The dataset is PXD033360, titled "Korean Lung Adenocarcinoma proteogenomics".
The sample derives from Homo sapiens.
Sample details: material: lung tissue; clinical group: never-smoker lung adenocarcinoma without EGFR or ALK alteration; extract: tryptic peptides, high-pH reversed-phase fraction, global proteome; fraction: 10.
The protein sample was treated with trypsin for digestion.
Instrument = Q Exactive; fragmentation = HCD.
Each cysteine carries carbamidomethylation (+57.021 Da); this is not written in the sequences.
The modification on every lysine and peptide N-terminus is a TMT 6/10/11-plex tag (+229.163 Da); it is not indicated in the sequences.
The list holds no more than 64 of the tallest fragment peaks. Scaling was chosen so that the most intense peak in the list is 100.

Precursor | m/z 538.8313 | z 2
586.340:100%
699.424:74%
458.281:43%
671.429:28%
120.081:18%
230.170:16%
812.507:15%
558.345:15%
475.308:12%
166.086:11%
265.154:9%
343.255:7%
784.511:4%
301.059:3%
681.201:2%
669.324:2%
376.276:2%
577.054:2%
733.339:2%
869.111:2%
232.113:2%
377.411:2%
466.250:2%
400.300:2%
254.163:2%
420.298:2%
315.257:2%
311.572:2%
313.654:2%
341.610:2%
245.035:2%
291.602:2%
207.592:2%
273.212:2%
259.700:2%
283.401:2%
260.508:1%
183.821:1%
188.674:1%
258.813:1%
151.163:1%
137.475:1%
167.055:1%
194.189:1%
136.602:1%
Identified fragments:
- b3, 586.34
- b4, 699.42
- b2, 458.28
- a4, 671.43
- Imm-F, 120.08
- tag ion, 230.17
- b5, 812.51
- a3, 558.35
- y1, 166.09
- y2, 265.15
- b1, 343.26
- a5, 784.51
- a1, 315.26
Suggested sequence: IDQLIVF
Estimated confidence: almost certain
Mods: only the fixed ones | Monoisotopic mass: 1075.6480 Da | Mass error: +0.0 ppm | Matched intensity: 84% | Bonds covered: 6 of 6 | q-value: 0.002 | Precursor neutral mass: 1075.648 Da | Stretches of unproven order: none